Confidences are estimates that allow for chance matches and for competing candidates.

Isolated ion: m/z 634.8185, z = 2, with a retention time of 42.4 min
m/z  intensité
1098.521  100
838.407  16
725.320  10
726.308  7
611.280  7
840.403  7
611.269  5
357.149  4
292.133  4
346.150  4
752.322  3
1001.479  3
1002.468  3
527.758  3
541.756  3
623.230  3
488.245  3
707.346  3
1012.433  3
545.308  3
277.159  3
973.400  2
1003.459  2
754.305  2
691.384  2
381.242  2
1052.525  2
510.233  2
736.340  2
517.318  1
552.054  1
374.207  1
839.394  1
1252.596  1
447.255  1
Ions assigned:
ion	m/z
y4	510.23
y5 +T	611.28
y6 +N	725.32
y7 +L	838.41
y8 +Y	1001.48
y9 +P	1098.52
internal-IPY	374.21
Suggested sequence: GIPYLNTYDGR
Confidence: 99%
PTMs: none; Formula: C57H85N15O18; Monoisotopic mass: 1267.6197 Da; Precursor mass error: +2.2 ppm; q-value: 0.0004; Observed mass: 1267.622 Da; Residues the ladder does not order: G1-I2, Y8-R11

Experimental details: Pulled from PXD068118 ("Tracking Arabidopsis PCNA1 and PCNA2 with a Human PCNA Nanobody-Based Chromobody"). The material is from Arabidopsis thaliana. The sample: material: flower buds; genotype: pPCNA1-PCNA1-TagRFP expressing; treatment: pull-down with RFP-Trap; extract: formaldehyde cross-linked RFP-Trap immunoprecipitate. For digestion, trypsin was used. The peptides were measured on timsTOF Pro 2.